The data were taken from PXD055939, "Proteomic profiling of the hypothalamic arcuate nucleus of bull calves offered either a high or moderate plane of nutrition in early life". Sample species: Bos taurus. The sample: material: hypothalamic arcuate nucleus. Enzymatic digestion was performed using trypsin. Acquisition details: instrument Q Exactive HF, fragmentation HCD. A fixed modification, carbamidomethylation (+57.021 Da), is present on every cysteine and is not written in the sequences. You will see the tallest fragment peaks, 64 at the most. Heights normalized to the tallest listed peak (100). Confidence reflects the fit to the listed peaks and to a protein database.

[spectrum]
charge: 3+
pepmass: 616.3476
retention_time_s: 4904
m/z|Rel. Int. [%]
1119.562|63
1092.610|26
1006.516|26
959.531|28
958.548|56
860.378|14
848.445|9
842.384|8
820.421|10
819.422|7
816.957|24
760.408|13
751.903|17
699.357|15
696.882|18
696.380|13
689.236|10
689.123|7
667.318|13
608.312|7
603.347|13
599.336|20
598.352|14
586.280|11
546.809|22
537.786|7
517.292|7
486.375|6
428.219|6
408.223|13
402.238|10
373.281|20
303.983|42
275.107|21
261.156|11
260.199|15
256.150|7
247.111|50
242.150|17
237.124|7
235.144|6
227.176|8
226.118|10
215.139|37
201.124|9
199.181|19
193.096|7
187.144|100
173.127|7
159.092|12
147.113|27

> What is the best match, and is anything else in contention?
TILQADLPQHDIEILK 99%

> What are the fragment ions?
  147.113 y1
  260.199 y2
  373.281 y3
  187.144 y3++
  1092.610 y9
  546.809 y9++
  603.347 y10++
  696.380 y12++
  760.408 y13++
  816.957 y14++
  215.139 b2
  751.903 y13-NH3++
  696.882 y12++ isotope

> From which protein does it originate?
Vacuolar protein sorting 13 homolog C (VPS13C, E1BPX1), residues 1818 to 1833.

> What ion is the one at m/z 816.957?
m/z 816.957 is due to y14++, that is, the last 14 residues (LQADLPQHDIEILK), charge 2+.

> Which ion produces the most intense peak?
The ion at m/z 187.144 is y3++, corresponding to the last 3 residues (ILK), charge 2+.

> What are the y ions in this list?
y1, y2, y3, y9, y10, y12, y13 and y14.